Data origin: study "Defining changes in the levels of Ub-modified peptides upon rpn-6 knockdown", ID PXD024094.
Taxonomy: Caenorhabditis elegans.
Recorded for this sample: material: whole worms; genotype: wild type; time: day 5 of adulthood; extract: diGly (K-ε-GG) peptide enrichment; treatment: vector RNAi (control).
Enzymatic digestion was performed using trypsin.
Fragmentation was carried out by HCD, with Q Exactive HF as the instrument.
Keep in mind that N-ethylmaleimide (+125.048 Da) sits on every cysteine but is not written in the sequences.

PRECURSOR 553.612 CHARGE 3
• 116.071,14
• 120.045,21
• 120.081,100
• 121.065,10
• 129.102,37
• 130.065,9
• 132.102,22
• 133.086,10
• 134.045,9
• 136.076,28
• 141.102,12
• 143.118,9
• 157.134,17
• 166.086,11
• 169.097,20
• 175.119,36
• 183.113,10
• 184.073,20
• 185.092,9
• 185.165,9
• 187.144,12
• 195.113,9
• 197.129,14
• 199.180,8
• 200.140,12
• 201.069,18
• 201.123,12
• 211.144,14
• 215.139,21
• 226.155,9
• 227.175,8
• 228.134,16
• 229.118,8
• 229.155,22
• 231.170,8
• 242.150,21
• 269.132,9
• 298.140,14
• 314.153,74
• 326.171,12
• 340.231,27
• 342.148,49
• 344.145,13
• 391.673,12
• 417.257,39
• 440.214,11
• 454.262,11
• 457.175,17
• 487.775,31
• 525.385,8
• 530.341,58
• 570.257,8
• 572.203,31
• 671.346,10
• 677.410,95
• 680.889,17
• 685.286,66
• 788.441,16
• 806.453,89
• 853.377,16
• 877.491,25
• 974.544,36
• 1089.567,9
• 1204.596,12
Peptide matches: {"ICLDDPAEFLK(+114.04)R": 0.99}
Mods: a diglycine remnant of ubiquitin on K11; Formula: C73H115N19O23S; Calculated mass: 1657.8134 Da; Matched intensity: 62%; Bond coverage: 10 of 11; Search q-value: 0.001; Protein match: Protein phosphatase inhibitor 2 (szy-2, Q9N537); Location: 19-30; Stretches of unproven order: I1-C2
Labelled peaks:
• 116.071,14 = none
• 120.045,21 = none
• 120.081,100 = Imm-F
• 121.065,10 = none
• 129.102,37 = none
• 130.065,9 = none
• 132.102,22 = none
• 133.086,10 = none
• 134.045,9 = none
• 136.076,28 = none
• 141.102,12 = PA-CO internal
• 143.118,9 = none
• 157.134,17 = none
• 166.086,11 = none
• 169.097,20 = PA internal
• 175.119,36 = y1+
• 183.113,10 = none
• 184.073,20 = none
• 185.092,9 = none
• 185.165,9 = none
• 187.144,12 = none
• 195.113,9 = none
• 197.129,14 = none
• 199.180,8 = none
• 200.140,12 = none
• 201.069,18 = none
• 201.123,12 = LD-CO internal
• 211.144,14 = none
• 215.139,21 = none
• 226.155,9 = none
• 227.175,8 = none
• 228.134,16 = none
• 229.118,8 = LD internal
• 229.155,22 = none
• 231.170,8 = none
• 242.150,21 = none
• 269.132,9 = none
• 298.140,14 = PAE internal
• 314.153,74 = a2+
• 326.171,12 = none
• 340.231,27 = none
• 342.148,49 = b2+
• 344.145,13 = LDD internal
• 391.673,12 = none
• 417.257,39 = y2+
• 440.214,11 = none
• 454.262,11 = none
• 457.175,17 = CLD internal
• 487.775,31 = y7++
• 525.385,8 = none
• 530.341,58 = y3+
• 570.257,8 = b4+
• 572.203,31 = CLDD internal
• 671.346,10 = none
• 677.410,95 = y4+
• 680.889,17 = none
• 685.286,66 = b5+
• 788.441,16 = y5-H2O+
• 806.453,89 = y5+
• 853.377,16 = b7+
• 877.491,25 = y6+
• 974.544,36 = y7+
• 1089.567,9 = y8+
• 1204.596,12 = y9+